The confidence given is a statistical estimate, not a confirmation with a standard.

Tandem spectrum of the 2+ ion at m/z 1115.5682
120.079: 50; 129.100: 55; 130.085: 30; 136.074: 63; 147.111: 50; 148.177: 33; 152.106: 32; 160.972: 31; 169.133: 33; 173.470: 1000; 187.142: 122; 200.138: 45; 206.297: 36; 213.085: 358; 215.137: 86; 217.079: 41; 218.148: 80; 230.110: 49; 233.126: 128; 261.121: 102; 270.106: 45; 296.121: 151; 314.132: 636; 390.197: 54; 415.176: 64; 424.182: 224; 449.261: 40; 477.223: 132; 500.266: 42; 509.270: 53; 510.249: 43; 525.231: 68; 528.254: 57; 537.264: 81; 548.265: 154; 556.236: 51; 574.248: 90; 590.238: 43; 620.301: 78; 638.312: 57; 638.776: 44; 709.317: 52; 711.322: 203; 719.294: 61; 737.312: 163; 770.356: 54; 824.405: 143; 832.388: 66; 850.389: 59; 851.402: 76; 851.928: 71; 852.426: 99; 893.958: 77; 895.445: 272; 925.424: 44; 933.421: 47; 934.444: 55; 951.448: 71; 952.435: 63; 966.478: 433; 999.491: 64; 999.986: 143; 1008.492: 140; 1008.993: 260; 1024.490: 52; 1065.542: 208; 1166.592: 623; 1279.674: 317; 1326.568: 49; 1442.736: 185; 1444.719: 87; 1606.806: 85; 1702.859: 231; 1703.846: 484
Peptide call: LTPDTPYYITVAALYASGDAK [99%]
PTMs: none | Calculated mass: 2229.1205 Da | Precursor error: +0.6 ppm | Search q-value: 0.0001 | Source protein: Collagen alpha-1(XII) chain (ROHU_008913, A0A498M2L1) | Species: Labeo rohita | Precursor neutral mass: 2229.122 Da | Stretches of unproven order: L1-T2, P3-T5, P6-Y7, G18-D19
Ion assignments: y1-18 at 129.100; y1-17 at 130.085; immonium Y at 136.074; y1 at 147.111; a2 at 187.142; y2-18 at 200.138; internal-PD at 213.085; b2 at 215.137; internal-DT at 217.079; y2 at 218.148; internal-PY-28 at 233.126; internal-PY at 261.121; internal-TPD-18 at 296.121; internal-TPD at 314.132; y4 at 390.197; internal-TPDT at 415.176; internal-PYY at 424.182; y5 at 477.223; a5 at 500.266; b5-18 at 510.249; internal-TPYY at 525.231; b5 at 528.254; internal-PYYI at 537.264; y6 at 548.265; internal-PDTPY at 574.248; internal-PYYIT at 638.312; y7 at 711.322; b7-18 at 770.356; y8 at 824.405; y16(2+) at 851.928; y16(2+)+i at 852.426; y9 at 895.445; b8-18 at 933.421; y10 at 966.478; y19-18(2+) at 999.491; y19-17(2+) at 999.986; y19(2+) at 1008.492; y19(2+)+i at 1008.993; y11 at 1065.542; y12 at 1166.592; y13 at 1279.674; y14 at 1442.736; y16 at 1702.859

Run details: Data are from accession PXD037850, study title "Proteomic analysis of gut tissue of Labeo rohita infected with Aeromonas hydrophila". The sample derives from Labeo rohita. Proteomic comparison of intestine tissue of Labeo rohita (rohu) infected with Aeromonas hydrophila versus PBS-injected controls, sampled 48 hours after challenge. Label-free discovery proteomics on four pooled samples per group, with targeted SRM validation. Sample conditions: material: intestine tissue; treatment: vehicle (PBS injection); time: 48 hours post infection. Proteolytic enzyme: trypsin. Instrument: Orbitrap Fusion (fragmentation by HCD).